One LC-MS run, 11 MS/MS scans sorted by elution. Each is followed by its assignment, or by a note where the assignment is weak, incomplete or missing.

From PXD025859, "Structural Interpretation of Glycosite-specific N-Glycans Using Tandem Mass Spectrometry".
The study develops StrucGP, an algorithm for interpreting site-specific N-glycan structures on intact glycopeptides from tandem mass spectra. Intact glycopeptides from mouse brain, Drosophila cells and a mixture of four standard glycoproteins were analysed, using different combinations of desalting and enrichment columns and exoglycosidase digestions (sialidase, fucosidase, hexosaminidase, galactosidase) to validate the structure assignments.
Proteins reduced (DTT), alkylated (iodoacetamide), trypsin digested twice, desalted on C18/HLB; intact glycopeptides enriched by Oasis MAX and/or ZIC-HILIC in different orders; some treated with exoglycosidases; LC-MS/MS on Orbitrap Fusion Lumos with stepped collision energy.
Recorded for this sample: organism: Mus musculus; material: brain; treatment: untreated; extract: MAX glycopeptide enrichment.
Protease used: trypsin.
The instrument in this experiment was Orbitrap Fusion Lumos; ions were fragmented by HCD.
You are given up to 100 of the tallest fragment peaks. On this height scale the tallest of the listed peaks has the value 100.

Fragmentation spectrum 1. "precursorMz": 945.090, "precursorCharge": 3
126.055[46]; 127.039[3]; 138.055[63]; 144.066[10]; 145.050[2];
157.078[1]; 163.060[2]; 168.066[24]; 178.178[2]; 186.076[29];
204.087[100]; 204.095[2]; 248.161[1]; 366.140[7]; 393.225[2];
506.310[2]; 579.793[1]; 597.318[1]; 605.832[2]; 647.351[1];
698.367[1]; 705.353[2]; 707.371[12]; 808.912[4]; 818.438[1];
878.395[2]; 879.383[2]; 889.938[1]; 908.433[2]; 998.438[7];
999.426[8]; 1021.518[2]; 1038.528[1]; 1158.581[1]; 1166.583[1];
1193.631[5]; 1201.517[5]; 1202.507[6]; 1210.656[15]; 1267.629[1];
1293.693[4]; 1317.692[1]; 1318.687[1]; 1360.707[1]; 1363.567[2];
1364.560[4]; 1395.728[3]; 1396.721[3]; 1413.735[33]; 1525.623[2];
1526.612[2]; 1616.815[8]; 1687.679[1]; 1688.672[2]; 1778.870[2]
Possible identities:
#1 VGVHIN(HexNAc4Hex5)NTQTK	fairly high
Mods: an N-glycan of composition HexNAc4Hex5 on N6; Species: Mus musculus; Stretches of unproven order: V1-H4, N6-Q9, T10-K11
Marked peaks: 138.055: oxonium HexNAc fragment, 144.066: oxonium HexNAc fragment, 168.066: oxonium HexNAc-2H2O, 186.076: oxonium HexNAc-H2O, 204.087: oxonium HexNAc, 248.161: y2+, 366.140: oxonium HexHexNAc, 393.225: b4+, 506.310: b5+, 605.832: Y0++, 705.353: y6+, 707.371: Y1++, 808.912: Y2++, 818.438: y7+, 889.938: Y3++, 1210.656: Y0+, 1413.735: Y1+, 1616.815: Y2+, 1778.870: Y3+

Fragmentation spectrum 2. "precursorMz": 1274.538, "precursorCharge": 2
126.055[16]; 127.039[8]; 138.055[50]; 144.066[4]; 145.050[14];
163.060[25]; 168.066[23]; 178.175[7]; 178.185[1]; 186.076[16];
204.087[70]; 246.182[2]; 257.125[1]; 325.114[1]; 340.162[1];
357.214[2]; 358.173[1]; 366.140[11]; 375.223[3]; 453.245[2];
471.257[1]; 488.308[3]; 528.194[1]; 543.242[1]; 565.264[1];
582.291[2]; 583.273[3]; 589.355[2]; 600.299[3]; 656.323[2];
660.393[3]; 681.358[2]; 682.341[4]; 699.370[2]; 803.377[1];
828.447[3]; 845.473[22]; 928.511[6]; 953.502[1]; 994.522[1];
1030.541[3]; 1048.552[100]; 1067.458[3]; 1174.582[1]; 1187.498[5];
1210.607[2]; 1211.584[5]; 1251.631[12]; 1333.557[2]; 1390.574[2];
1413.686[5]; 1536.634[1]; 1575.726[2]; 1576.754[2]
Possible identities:
#1 AN(HexNAc2Hex8)ATIEVK	fairly high
Mods: an N-glycan of composition HexNAc2Hex8 on N2; Stretches of unproven order: A1-N2
Marked peaks: 138.055: oxonium HexNAc fragment, 144.066: oxonium HexNAc fragment, 168.066: oxonium HexNAc-2H2O, 186.076: oxonium HexNAc-H2O, 204.087: oxonium HexNAc, 246.182: y2+, 257.125: b3+, 340.162: b4-H2O+, 357.214: y3-H2O+, 358.173: b4+, 366.140: oxonium HexHexNAc, 375.223: y3+, 453.245: b5-H2O+, 471.257: b5+, 488.308: y4+, 528.194: oxonium Hex2HexNAc, 582.291: b6-H2O+, 583.273: b6-NH3+, 589.355: y5+, 600.299: b6+, 660.393: y6+, 681.358: b7-H2O+, 682.341: b7-NH3+, 699.370: b7+, 845.473: Y0+, 1048.552: Y1+, 1251.631: Y2+, 1413.686: Y3+, 1575.726: Y4+

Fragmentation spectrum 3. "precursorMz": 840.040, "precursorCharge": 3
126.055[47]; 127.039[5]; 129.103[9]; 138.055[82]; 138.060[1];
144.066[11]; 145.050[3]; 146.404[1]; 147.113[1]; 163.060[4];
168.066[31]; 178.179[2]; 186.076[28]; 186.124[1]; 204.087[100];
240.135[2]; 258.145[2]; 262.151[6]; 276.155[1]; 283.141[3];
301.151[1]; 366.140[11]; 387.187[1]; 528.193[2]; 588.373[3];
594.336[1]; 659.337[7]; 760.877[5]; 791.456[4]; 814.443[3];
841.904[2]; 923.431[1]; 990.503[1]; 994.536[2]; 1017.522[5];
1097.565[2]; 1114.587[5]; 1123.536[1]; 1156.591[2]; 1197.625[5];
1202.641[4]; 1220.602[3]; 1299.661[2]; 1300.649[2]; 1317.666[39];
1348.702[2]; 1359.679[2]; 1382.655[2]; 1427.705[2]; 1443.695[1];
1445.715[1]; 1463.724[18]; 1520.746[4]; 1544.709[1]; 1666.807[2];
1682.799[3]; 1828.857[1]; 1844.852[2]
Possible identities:
#1 DGKPLLN(HexNAc3Hex4Fuc1)DSR	fairly high
Mods: an N-glycan of composition HexNAc3Hex4Fuc1 on N7; Stretches of unproven order: D1-K3, P4-D8, S9-R10
Marked peaks: 138.055: oxonium HexNAc fragment, 144.066: oxonium HexNAc fragment, 168.066: oxonium HexNAc-2H2O, 186.076: oxonium HexNAc-H2O, 186.124: internal GK, 204.087: oxonium HexNAc, 262.151: y2+, 283.141: b3-H2O+, 301.151: b3+, 366.140: oxonium HexHexNAc, 528.193: oxonium Hex2HexNAc, 659.337: Y1++, 760.877: Y2++, 814.443: y7+, 841.904: Y3++, 923.431: b9-NH3+, 1114.587: Y0+, 1317.666: Y1+, 1463.724: Y1+Fuc+, 1520.746: Y2+, 1666.807: Y2+Fuc+, 1682.799: Y3+, 1844.852: Y4+

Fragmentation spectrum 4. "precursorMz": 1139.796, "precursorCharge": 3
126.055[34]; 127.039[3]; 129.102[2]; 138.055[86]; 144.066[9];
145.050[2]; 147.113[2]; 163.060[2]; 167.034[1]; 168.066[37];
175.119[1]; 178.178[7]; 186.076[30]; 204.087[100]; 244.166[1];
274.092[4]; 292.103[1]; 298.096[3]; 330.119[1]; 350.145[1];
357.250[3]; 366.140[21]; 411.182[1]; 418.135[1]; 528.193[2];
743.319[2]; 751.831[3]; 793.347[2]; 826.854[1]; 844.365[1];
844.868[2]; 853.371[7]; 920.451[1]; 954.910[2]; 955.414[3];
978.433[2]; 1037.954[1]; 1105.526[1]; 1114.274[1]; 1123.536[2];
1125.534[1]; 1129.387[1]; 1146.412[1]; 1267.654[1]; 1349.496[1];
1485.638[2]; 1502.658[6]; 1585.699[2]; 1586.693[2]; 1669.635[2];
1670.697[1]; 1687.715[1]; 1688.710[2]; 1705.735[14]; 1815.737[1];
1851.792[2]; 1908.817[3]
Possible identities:
#1 C(cam)HLNNSEC(cam)MPIK, glycosylated (about 1915 Da of glycan, composition uncertain)	fairly high
Marked peaks: 129.102: y1-H2O+, 138.055: oxonium HexNAc fragment, 144.066: oxonium HexNAc fragment, 147.113: y1+, 168.066: oxonium HexNAc-2H2O, 186.076: oxonium HexNAc-H2O, 204.087: oxonium HexNAc, 298.096: b2+, 357.250: y3+, 366.140: oxonium HexHexNAc, 411.182: b3+, 528.193: oxonium Hex2HexNAc, 751.831: Y0++, 853.371: Y1++, 954.910: Y2++, 955.414: Y2++ iso1, 978.433: y8+, 1129.387: b9-NH3+, 1146.412: b9+, 1502.658: Y0+, 1705.735: Y1+, 1851.792: Y1+Fuc+, 1908.817: Y2+

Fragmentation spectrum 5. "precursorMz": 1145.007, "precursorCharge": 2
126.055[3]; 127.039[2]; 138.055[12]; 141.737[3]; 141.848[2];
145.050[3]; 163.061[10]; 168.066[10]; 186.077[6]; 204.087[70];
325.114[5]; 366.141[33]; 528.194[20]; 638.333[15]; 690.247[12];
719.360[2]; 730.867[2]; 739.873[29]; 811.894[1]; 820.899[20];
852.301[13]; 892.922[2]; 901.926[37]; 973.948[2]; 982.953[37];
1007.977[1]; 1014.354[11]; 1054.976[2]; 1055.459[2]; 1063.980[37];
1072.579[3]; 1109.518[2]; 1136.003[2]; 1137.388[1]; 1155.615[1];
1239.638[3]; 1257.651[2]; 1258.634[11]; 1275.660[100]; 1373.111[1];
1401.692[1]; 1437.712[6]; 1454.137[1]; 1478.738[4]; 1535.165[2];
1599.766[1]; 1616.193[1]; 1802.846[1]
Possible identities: unassigned

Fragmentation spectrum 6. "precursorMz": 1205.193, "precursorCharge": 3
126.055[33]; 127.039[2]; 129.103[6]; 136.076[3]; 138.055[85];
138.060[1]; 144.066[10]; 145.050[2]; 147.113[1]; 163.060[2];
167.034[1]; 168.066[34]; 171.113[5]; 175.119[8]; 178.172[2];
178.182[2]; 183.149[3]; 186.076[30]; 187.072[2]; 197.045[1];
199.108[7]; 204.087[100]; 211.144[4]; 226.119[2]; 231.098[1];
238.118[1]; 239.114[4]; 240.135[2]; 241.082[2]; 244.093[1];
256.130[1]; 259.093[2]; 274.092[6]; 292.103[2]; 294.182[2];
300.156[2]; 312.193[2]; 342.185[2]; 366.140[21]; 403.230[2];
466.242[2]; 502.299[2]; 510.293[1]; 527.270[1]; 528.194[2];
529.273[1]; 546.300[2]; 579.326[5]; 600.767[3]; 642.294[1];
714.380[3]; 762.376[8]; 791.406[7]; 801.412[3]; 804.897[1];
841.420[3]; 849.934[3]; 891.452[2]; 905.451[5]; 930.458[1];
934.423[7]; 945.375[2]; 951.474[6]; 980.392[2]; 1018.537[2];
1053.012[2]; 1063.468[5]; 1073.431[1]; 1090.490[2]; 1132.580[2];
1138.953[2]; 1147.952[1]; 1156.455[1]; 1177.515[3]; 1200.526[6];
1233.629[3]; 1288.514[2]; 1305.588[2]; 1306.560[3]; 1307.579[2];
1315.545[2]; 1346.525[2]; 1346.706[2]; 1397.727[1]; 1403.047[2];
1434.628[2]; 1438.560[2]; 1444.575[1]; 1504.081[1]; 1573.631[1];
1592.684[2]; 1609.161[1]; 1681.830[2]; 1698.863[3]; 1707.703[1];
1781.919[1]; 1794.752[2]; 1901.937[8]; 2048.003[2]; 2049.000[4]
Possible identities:
#1 THNLTNLNPDLQYR, glycosylated (about 1915 Da of glycan, composition uncertain)	fairly high
Marked peaks: 136.076: imm(Y), 138.055: oxonium HexNAc fragment, 144.066: oxonium HexNAc fragment, 168.066: oxonium HexNAc-2H2O, 175.119: y1+, 186.076: oxonium HexNAc-H2O, 204.087: oxonium HexNAc, 239.114: b2+, 366.140: oxonium HexHexNAc, 466.242: b4+, 528.194: oxonium Hex2HexNAc, 579.326: y4+, 791.406: y6+, 849.934: Y0++, 905.451: y7+, 951.474: Y1++, 1018.537: y8+, 1053.012: Y2++, 1132.580: y9+, 1233.629: b11+, 1346.706: y11+, 1698.863: Y0+, 1901.937: Y1+, 2048.003: Y1+Fuc+, 2049.000: Y1+Fuc+ iso1

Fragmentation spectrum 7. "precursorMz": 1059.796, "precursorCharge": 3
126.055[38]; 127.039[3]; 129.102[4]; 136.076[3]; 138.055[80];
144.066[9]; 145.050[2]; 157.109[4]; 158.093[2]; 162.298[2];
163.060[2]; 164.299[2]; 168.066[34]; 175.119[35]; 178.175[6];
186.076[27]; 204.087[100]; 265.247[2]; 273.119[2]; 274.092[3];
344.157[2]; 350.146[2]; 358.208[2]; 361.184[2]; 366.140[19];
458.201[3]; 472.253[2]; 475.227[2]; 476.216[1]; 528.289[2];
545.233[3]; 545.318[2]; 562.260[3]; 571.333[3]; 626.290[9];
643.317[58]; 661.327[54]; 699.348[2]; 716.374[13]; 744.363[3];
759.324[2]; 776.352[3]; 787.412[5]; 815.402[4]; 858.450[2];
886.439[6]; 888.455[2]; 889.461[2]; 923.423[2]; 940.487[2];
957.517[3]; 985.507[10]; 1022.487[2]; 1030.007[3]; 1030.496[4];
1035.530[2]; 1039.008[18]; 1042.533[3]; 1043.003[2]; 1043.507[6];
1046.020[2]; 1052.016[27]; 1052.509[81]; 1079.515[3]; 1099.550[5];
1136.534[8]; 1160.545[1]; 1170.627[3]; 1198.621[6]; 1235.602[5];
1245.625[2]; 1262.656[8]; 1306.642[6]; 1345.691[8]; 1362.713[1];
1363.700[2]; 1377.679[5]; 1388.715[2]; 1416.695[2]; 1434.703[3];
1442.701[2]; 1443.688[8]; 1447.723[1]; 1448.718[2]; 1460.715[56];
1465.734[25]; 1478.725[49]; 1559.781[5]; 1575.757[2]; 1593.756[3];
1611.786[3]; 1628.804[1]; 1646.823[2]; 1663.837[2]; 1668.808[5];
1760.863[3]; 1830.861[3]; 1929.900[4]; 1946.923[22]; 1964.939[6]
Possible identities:
#1 INFTAPFNPNK, glycosylated (about 1915 Da of glycan, composition uncertain)	fairly high
Marked peaks: 129.102: y1-H2O+, 138.055: oxonium HexNAc fragment, 144.066: oxonium HexNAc fragment, 168.066: oxonium HexNAc-2H2O, 186.076: oxonium HexNAc-H2O, 204.087: oxonium HexNAc, 358.208: y3+, 366.140: oxonium HexHexNAc, 472.253: y4+, 699.348: y6-NH3+, 716.374: y6+, 787.412: y7+, 888.455: y8+, 889.461: y8+ iso1, 1035.530: y9+, 1262.656: Y0+, 1465.734: Y1+, 1611.786: Y1+Fuc+, 1668.808: Y2+, 1830.861: Y3+

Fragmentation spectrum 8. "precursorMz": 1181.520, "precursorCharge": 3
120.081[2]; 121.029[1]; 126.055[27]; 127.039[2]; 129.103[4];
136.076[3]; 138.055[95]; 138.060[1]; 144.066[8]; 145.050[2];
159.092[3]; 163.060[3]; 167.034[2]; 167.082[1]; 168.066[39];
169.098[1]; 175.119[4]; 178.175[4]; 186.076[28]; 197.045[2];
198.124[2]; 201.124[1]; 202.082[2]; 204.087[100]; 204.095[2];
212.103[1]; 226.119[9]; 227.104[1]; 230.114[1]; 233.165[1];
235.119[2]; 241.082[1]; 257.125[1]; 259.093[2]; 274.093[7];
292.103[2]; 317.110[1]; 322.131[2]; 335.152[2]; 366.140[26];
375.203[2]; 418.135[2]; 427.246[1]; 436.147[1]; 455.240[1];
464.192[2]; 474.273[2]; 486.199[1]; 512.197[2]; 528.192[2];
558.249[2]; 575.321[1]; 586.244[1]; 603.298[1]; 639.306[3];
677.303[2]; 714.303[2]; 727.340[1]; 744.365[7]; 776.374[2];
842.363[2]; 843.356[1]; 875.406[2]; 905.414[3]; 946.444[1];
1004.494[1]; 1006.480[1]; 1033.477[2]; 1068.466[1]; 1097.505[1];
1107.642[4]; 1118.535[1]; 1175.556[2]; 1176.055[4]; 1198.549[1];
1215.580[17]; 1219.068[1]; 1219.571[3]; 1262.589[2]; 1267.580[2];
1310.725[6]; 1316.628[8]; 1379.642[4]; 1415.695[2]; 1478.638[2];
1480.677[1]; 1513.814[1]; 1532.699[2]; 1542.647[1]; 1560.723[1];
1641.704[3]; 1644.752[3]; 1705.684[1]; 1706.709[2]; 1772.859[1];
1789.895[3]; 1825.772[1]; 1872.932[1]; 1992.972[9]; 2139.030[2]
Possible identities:
#1 FLNVTPNVEVNVEC(cam)R, glycosylated (about 1753 Da of glycan, composition uncertain)	fairly high
Marked peaks: 120.081: imm(F), 138.055: oxonium HexNAc fragment, 144.066: oxonium HexNAc fragment, 168.066: oxonium HexNAc-2H2O, 175.119: y1+, 186.076: oxonium HexNAc-H2O, 201.124: internal VT, 204.087: oxonium HexNAc, 212.103: internal PN, 233.165: a2+, 335.152: y2+, 366.140: oxonium HexHexNAc, 375.203: b3+, 464.192: y3+, 474.273: b4+, 512.197: oxonium HexHexNAcFuc, 528.192: oxonium Hex2HexNAc, 575.321: b5+, 677.303: y5+, 776.374: y6+, 905.414: y7+, 1004.494: y8+, 1118.535: y9+, 1198.549: y10-NH3+, 1215.580: y10+, 1316.628: y11+, 1415.695: y12+, 1789.895: Y0+, 1992.972: Y1+, 2139.030: Y1+Fuc+

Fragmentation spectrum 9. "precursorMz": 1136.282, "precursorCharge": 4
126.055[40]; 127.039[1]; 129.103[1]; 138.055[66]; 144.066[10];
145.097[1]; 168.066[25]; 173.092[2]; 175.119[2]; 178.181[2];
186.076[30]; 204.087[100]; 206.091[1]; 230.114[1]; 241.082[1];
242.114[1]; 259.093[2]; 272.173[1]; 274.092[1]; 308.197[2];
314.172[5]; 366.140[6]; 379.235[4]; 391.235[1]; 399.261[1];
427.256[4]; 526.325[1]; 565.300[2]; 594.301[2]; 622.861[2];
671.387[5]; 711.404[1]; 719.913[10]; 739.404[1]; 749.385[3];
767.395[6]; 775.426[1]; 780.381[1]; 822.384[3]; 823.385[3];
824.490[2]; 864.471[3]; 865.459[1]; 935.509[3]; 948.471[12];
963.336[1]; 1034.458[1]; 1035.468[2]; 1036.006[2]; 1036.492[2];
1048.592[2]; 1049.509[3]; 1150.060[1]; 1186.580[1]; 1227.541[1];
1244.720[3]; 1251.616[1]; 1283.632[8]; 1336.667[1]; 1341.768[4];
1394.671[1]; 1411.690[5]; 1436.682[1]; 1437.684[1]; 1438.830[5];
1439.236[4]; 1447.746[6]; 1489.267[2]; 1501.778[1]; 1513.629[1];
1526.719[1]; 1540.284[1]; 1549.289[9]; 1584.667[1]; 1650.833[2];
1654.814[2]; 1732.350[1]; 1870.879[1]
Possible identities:
#1 VDVIVANLTVTDKDQPHTPAWNAAYR, glycosylated (about 1648 Da of glycan, composition uncertain)	fairly high
Marked peaks: 138.055: oxonium HexNAc fragment, 144.066: oxonium HexNAc fragment, 168.066: oxonium HexNAc-2H2O, 175.119: y1+, 186.076: oxonium HexNAc-H2O, 204.087: oxonium HexNAc, 314.172: b3+, 366.140: oxonium HexHexNAc, 399.261: a4+, 427.256: b4+, 526.325: b5+, 594.301: y5+, 711.404: b7+, 780.381: y6+, 824.490: b8+, 948.471: y8+, 1036.006: y18++, 1186.580: y10+, 1283.632: y11+, 1394.671: y12-NH3+, 1411.690: y12+, 1447.746: Y0++, 1526.719: y13+, 1549.289: Y1++, 1650.833: Y2++, 1654.814: y14+, 1870.879: y16+

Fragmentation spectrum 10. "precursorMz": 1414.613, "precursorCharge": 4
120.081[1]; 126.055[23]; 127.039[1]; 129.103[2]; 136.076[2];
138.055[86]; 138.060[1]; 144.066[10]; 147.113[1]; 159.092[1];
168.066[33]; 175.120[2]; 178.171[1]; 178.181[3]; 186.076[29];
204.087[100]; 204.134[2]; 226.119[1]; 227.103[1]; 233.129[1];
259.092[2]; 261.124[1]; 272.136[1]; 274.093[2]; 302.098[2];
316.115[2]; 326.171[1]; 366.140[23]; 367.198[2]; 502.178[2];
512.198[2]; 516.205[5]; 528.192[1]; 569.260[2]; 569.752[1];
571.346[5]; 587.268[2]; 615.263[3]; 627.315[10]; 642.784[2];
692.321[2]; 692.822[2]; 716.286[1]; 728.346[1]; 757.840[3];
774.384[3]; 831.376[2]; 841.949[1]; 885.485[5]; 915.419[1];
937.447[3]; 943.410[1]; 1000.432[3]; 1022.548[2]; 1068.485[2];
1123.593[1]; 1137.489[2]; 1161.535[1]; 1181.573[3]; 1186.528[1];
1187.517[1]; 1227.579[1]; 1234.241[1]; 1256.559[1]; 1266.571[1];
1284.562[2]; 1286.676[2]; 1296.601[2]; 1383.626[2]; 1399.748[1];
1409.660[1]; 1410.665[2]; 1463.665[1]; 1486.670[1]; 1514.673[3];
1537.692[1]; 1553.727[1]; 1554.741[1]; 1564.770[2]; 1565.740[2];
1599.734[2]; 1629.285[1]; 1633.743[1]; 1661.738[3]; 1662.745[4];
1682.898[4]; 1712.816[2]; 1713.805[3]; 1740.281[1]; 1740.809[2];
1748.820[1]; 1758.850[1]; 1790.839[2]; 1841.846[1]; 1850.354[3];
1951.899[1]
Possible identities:
#1 RDEDAENLGHFVMFPANGSIDLMYFPYYGK with an N-glycan of about 2159 Da, composition not settled	fairly high
Marked peaks: 120.081: imm(F), 129.103: y1-H2O+, 136.076: imm(Y), 138.055: oxonium HexNAc fragment, 144.066: oxonium HexNAc fragment, 147.113: y1+, 168.066: oxonium HexNAc-2H2O, 186.076: oxonium HexNAc-H2O, 204.087: oxonium HexNAc, 204.134: y2+, 233.129: internal PY-CO, 261.124: internal PY, 272.136: b2+, 316.115: internal EDA, 366.140: oxonium HexHexNAc, 367.198: y3+, 512.198: oxonium HexHexNAcFuc, 516.205: b4+, 528.192: oxonium Hex2HexNAc, 627.315: y5+, 642.784: b11++, 692.321: b12++, 692.822: b12++ iso1, 716.286: b6+, 757.840: b13++, 774.384: y6+, 831.376: b14++, 915.419: b16++, 937.447: y7+, 943.410: b8+, 1000.432: b9+, 1068.485: y8+, 1137.489: b10+, 1181.573: y9+, 1256.559: a11+, 1284.562: b11+, 1296.601: y10+, 1383.626: b12+, 1486.670: a13+, 1514.673: b13+, 1553.727: y13+, 1554.741: y13+ iso1, 1633.743: a14+, 1661.738: b14+, 1662.745: b14+ iso1, 1748.820: Y0++, 1850.354: Y1++, 1951.899: Y2++

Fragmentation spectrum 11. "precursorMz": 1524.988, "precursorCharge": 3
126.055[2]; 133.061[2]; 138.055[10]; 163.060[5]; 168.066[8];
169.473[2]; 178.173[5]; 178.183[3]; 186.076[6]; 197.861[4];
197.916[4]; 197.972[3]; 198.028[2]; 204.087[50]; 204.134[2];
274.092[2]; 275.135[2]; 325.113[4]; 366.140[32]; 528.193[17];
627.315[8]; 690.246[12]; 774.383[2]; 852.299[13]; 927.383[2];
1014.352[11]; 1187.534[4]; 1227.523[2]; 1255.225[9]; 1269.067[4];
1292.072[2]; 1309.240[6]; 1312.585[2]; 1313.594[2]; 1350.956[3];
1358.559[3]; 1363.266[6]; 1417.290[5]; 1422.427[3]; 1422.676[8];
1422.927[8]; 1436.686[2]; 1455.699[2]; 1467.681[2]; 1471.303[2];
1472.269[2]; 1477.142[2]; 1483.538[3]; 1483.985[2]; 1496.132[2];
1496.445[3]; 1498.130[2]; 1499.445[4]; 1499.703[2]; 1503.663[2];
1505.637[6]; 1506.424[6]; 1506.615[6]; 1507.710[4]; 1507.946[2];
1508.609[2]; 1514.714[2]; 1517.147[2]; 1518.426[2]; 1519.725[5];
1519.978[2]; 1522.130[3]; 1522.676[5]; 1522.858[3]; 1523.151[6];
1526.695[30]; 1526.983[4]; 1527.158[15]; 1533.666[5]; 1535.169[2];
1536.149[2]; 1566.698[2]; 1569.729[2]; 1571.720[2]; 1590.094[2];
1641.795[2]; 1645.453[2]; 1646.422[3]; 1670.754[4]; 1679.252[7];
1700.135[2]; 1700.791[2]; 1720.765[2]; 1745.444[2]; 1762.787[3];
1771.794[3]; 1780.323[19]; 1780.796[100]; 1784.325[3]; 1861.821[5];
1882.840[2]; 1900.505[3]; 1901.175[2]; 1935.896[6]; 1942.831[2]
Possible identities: unidentified